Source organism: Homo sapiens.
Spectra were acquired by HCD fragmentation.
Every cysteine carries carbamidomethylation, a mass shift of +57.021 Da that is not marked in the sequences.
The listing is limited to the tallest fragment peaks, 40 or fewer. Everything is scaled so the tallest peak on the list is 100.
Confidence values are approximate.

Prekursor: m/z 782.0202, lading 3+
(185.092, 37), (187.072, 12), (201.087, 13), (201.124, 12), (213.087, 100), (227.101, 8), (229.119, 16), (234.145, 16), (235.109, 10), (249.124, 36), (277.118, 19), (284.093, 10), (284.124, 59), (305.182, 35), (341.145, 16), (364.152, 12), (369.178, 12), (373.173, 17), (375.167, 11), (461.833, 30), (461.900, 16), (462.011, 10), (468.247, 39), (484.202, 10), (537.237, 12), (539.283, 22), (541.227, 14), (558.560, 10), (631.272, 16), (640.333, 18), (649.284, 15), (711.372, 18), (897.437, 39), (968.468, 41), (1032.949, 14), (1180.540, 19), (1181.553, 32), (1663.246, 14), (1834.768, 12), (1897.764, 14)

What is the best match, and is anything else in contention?
FESGLDLSDAEPDAGEATAYASK
Estimated confidence: 99%
Competing matches: n/a

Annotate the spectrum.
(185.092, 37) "none", (187.072, 12) "none", (201.087, 13) "none", (201.124, 12) "none", (213.087, 100) "none", (227.101, 8) "none", (229.119, 16) "none", (234.145, 16) "y2", (235.109, 10) "none", (249.124, 36) "a2", (277.118, 19) "b2", (284.093, 10) "none", (284.124, 59) "PDA internal", (305.182, 35) "y3", (341.145, 16) "PDAG internal", (364.152, 12) "b3", (369.178, 12) "none", (373.173, 17) "SGLD internal", (375.167, 11) "none", (461.833, 30) "none", (461.900, 16) "none", (462.011, 10) "none", (468.247, 39) "y4", (484.202, 10) "none", (537.237, 12) "none", (539.283, 22) "y5", (541.227, 14) "PDAGEA internal", (558.560, 10) "none", (631.272, 16) "b6-H2O", (640.333, 18) "y6", (649.284, 15) "b6", (711.372, 18) "y7", (897.437, 39) "y9", (968.468, 41) "y10", (1032.949, 14) "none", (1180.540, 19) "y12", (1181.553, 32) "none", (1663.246, 14) "none", (1834.768, 12) "none", (1897.764, 14) "none"

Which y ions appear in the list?
y2, y3, y4, y5, y6, y7, y9, y10 and y12.

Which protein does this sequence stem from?
Vascular endothelial growth factor C (VEGFC, P49767), residues 32 to 54.

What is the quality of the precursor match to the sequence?
The computed m/z is 782.0203; the error is therefore -0.1 ppm.